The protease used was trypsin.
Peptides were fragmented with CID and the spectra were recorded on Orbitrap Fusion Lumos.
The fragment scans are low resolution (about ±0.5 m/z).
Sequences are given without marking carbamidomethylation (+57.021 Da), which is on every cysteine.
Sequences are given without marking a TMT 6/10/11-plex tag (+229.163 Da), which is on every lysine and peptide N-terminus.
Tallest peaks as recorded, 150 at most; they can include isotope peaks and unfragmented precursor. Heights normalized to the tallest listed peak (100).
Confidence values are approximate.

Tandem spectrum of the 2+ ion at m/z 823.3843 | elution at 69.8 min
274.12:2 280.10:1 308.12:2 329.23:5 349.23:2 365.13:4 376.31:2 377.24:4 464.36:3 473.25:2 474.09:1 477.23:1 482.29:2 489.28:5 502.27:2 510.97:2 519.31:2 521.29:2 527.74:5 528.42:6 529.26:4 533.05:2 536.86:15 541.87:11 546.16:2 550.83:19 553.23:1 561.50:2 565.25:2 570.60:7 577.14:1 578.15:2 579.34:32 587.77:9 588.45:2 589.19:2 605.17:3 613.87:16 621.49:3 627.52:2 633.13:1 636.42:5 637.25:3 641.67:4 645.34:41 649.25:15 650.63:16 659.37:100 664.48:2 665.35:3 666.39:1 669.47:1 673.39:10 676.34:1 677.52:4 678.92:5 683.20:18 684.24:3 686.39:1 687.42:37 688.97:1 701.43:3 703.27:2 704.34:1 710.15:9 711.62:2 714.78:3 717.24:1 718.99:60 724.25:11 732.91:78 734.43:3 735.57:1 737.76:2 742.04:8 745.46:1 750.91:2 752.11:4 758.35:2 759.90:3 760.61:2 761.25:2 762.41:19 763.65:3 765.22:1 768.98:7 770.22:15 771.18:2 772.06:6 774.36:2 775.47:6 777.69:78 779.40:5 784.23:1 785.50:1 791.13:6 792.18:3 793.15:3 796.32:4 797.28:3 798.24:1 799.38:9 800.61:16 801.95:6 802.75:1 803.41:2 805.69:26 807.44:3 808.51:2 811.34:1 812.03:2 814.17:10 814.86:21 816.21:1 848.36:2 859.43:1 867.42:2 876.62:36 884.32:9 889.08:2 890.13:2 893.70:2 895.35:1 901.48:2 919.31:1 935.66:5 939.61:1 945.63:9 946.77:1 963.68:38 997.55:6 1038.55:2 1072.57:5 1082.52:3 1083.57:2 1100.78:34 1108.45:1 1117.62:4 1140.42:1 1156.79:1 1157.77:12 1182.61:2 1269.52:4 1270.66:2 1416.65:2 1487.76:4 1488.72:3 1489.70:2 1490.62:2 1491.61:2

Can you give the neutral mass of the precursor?
The value is 1644.754 Da, the product of (m/z − 1.00728) and 2.

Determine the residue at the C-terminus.
Tyrosine [Y].

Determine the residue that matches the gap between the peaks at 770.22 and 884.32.
The match is asparagine (N): gap 114.10, residue mass 114.04.

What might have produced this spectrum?
FSGQLNSHGCFY
Assignment confidence: 99%

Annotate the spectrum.
mz,ion
329.23,y2
489.28,y3
546.16,y4
683.20,y5
770.22,y6
884.32,y7
997.55,y8
1182.61,y10
1269.52,y11
377.24,b1
464.36,b2
521.29,b3
649.25,b4
762.41,b5
876.62,b6
963.68,b7
1100.78,b8
550.83,b8++
1157.77,b9
579.34,b9++
659.37,b10++
732.91,b11++
665.35,y5-H2O
945.63,b7-H2O
1082.52,b8-H2O
621.49,a4
734.43,a5
666.39,y5-H2O isotope
684.24,y5 isotope
771.18,y6 isotope
946.77,b7-H2O isotope
1270.66,y11 isotope

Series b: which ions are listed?
b1, b2, b3, b4, b5, b6, b7, b8, b9, b10 and b11.